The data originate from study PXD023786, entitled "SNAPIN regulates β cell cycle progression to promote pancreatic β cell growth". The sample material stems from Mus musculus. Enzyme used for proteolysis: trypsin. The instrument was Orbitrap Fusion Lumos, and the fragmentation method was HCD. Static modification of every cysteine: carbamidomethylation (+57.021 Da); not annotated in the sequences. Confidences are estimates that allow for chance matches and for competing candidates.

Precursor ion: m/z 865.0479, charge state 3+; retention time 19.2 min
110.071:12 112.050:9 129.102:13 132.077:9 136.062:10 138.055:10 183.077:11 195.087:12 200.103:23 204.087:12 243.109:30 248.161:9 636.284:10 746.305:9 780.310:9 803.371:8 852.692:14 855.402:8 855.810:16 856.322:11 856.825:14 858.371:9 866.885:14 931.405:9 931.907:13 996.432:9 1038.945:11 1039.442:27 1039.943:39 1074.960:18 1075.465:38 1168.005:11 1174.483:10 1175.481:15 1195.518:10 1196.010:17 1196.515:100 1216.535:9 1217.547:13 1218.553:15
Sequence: HGPSSSHIHNTGADSPSCSN(+0.98)GVASTK 0.45
Annotated peaks:
m/z 129.102: y1-H2O
m/z 195.087: b2
m/z 110.071: imm(H)
m/z 1195.518: y12
m/z 248.161: y2
m/z 803.371: b8